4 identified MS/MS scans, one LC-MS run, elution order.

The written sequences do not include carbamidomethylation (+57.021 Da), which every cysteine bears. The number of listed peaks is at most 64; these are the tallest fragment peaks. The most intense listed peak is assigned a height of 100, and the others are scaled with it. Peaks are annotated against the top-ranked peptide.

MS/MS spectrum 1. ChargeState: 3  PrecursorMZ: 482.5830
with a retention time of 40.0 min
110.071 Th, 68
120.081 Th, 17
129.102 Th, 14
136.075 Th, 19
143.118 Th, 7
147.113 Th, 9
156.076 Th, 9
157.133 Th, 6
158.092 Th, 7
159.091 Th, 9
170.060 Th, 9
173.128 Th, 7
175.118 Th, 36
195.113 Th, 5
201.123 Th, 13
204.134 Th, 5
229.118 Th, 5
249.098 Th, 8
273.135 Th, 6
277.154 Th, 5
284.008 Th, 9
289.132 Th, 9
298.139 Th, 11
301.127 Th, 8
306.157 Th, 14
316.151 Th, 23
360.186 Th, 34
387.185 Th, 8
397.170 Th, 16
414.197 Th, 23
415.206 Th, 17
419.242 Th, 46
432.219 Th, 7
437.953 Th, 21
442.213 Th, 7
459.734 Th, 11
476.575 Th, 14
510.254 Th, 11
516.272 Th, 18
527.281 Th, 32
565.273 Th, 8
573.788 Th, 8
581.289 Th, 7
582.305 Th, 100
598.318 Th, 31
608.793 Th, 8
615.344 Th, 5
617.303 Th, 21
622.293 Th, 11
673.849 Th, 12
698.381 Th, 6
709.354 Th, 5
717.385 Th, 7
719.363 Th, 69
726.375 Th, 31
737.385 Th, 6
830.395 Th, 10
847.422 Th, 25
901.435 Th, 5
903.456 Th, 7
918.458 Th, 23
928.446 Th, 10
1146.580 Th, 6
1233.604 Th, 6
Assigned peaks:
m/z 175.118: y1 +R
m/z 306.157: y2 +M
m/z 419.242: y3 +L
m/z 582.305: y4 +Y
m/z 719.363: y5 +H
m/z 360.186: y5++
m/z 847.422: y6 +Q
m/z 918.458: y7 +A
m/z 459.734: y7++
m/z 516.272: y8++ +L
m/z 573.788: y9++ +D
m/z 1233.604: y10 +S
m/z 617.303: y10++
m/z 673.849: y11++ +I
m/z 158.092: y1-NH3
m/z 289.132: y2-NH3
m/z 565.273: y4-NH3
m/z 830.395: y6-NH3
m/z 901.435: y7-NH3
m/z 608.793: y10-NH3++
m/z 195.113: b2-H2O
m/z 397.170: b4-H2O
m/z 510.254: b5-H2O
m/z 581.289: b6-H2O
m/z 709.354: b7-H2O
m/z 476.575: p-H2O+++
m/z 173.128: int. IS-CO
m/z 201.123: int. IS
m/z 229.118: int. DL
m/z 273.135: int. HY-CO
m/z 277.154: int. YL
m/z 298.139: int. ISD-H2O
m/z 301.127: int. HY
m/z 316.151: int. ISD
m/z 387.185: int. SDLA
m/z 110.071: immonium H
m/z 136.075: immonium Y
Suggested sequence: (ac)-GISDLAQHYLMR, 0.90

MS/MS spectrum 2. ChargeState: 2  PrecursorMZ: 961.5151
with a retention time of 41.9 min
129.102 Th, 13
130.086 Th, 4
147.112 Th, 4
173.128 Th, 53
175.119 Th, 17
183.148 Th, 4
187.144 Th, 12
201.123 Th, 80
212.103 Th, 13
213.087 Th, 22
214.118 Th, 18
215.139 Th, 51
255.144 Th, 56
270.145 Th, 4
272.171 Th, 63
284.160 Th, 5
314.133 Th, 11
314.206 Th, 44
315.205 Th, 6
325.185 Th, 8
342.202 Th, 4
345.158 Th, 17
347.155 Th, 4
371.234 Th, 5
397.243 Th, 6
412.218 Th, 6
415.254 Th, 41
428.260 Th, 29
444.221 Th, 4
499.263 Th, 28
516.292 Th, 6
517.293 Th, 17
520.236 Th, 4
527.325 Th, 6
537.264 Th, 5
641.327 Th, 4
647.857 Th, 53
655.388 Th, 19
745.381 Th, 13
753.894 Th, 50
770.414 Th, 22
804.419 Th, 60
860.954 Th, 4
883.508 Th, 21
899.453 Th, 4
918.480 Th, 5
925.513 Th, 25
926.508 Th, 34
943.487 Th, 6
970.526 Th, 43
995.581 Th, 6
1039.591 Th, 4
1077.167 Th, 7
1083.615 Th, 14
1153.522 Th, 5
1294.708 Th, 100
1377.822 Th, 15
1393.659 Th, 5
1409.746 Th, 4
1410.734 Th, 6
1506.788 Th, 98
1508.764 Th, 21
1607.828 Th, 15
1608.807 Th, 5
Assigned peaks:
m/z 175.119: y1 +R
m/z 272.171: y2 +P
m/z 371.234: y3 +V
m/z 428.260: y4 +G
m/z 527.325: y5 +V
m/z 655.388: y6 +Q
m/z 770.414: y7 +D
m/z 970.526: y9 +SI
m/z 1083.615: y10 +L
m/z 1294.708: y12 +PN
m/z 647.857: y12++
m/z 1409.746: y13 +D
m/z 1506.788: y14 +P
m/z 753.894: y14++
m/z 1607.828: y15 +T
m/z 804.419: y15++
m/z 860.954: y16++ +I
m/z 201.123: b2 +TV
m/z 314.206: b3 +I
m/z 415.254: b4 +T
m/z 255.144: y2-NH3
m/z 745.381: y14-NH3++
m/z 397.243: b4-H2O
m/z 173.128: a2
m/z 187.144: int. IT-CO
m/z 212.103: int. PN
m/z 213.087: int. PD
m/z 215.139: int. IT
m/z 314.133: int. TPD
m/z 325.185: int. PNL
m/z 412.218: int. PNLS
m/z 537.264: int. PDPNL
Suggested sequence: TVITPDPNLSIDQVGVPR picked at isotope +1, 0.90

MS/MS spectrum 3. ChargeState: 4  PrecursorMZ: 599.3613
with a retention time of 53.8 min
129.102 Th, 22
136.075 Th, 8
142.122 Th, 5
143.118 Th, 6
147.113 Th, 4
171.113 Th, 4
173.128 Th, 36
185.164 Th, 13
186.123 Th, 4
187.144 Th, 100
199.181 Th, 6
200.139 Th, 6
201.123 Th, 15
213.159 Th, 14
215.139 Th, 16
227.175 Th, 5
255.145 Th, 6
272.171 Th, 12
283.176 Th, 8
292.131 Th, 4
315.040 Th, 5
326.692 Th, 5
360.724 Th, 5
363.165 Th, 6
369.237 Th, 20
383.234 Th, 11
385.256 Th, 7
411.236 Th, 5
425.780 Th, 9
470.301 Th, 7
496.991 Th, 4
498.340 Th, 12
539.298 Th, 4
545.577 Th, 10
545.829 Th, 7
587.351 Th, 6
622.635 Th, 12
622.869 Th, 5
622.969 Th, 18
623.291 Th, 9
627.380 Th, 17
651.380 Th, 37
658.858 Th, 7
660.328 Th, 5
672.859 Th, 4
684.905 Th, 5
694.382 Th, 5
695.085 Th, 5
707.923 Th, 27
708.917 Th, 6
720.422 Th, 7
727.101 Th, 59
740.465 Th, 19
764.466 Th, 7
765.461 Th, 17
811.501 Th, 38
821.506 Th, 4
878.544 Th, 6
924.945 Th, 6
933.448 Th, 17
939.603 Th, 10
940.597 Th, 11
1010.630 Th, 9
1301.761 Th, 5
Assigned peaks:
m/z 272.171: y2 +PR
m/z 385.256: y3 +I
m/z 498.340: y4 +I
m/z 627.380: y5 +E
m/z 740.465: y6 +L
m/z 811.501: y7 +A
m/z 939.603: y8 +K
m/z 470.301: y8++
m/z 1010.630: y9 +A
m/z 587.351: y10++ +Y
m/z 622.869: y11++ +A
m/z 1301.761: y12 +G
m/z 651.380: y12++
m/z 707.923: y13++ +I
m/z 764.466: y14++ +L
m/z 727.101: y20+++
m/z 545.577: y20++++
m/z 215.139: b2 +TI
m/z 255.145: y2-NH3
m/z 187.144: a2
m/z 143.118: int. IG-CO
m/z 171.113: int. IG
m/z 186.123: int. GK
m/z 199.181: int. LL-CO
m/z 200.139: int. AK
m/z 227.175: int. LL
m/z 283.176: int. PGK
m/z 292.131: int. GAY
m/z 363.165: int. GAYA
m/z 411.236: int. PGKQ
m/z 136.075: immonium Y
m/z 545.829: y20++++ M+1
Suggested sequence: TIPGKQQLLIGAYAKALEIIPR picked at isotope +1, 0.90

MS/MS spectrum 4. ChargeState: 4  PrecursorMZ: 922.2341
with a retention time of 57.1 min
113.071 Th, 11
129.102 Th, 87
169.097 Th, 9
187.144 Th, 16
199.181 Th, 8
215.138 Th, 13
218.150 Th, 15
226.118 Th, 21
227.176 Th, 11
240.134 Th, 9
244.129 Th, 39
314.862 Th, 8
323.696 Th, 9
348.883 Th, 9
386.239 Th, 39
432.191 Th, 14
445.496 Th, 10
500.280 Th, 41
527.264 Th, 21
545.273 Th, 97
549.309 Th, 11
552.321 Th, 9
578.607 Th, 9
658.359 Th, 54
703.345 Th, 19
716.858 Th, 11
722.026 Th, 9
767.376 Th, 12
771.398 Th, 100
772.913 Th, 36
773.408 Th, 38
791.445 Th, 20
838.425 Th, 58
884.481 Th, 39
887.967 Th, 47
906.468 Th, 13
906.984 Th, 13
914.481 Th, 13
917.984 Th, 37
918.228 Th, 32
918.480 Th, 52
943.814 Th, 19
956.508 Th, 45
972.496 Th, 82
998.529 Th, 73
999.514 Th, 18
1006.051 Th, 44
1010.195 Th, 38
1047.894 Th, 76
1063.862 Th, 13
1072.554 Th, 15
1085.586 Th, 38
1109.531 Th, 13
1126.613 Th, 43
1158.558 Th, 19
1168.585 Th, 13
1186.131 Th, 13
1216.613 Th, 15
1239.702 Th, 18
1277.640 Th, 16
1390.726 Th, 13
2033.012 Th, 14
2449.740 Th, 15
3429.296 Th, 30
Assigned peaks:
m/z 218.150: y2 +AK
m/z 386.239: y4 +PA
m/z 500.280: y5 +N
m/z 771.398: y8 +GVD
m/z 884.481: y9 +I
m/z 998.529: y10 +N
m/z 1126.613: y11 +K
m/z 1239.702: y12 +L
m/z 791.445: y16++
m/z 956.508: y19++ +TND
m/z 1006.051: y20++ +V
m/z 914.481: y27+++
m/z 972.496: y29+++ +SS
m/z 1010.195: y30+++ +L
m/z 1047.894: y31+++ +L
m/z 1085.586: y32+++ +I
m/z 432.191: b4
m/z 545.273: b5 +I
m/z 658.359: b6 +L
m/z 772.913: b15++
m/z 838.425: b16++ +M
m/z 887.967: b17++ +V
m/z 129.102: y1-H2O
m/z 527.264: b5-H2O
m/z 1158.558: b23-H2O++
m/z 917.984: p-NH3++++
m/z 169.097: int. PA
m/z 187.144: int. TI-CO
m/z 199.181: int. IL-CO
m/z 215.138: int. TI
m/z 227.176: int. IL
m/z 240.134: int. PAA
m/z 244.129: int. DK
m/z 773.408: b15++ M+1
m/z 918.228: p-NH3++++ M+1
m/z 918.480: p-NH3++++ M+2
Suggested sequence: GMDKILLSSGRDASLMVTNDGATILKNIGVDNPAAK, 0.90

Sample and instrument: The specimen is from Homo sapiens. The peptides result from digestion with trypsin. Precursor fragmentation: HCD.